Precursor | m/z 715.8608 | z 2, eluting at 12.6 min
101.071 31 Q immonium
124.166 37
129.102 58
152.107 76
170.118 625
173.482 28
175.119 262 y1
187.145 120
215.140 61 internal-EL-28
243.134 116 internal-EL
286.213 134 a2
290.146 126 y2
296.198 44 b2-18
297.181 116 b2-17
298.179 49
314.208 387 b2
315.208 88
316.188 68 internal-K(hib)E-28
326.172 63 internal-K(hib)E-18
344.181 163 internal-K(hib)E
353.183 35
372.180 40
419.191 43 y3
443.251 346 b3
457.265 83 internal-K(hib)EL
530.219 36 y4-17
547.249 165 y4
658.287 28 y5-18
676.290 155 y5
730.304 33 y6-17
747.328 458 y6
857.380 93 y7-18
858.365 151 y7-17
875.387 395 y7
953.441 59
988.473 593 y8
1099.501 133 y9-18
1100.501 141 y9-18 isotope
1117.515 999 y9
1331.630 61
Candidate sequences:
- VK(hib)ELQAEQEDR [fairly confident, 90%]
Modified residues: hydroxyisobutyrylation on K2
Molecular formula: C59H99N17O24
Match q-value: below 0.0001
Source protein: Vigilin (Hdlbp, Q8VDJ3)

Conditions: Organism(s): Mus musculus. Digestion enzyme: trypsin. The measurements used Q Exactive Plus as the mass spectrometer and HCD for fragmentation.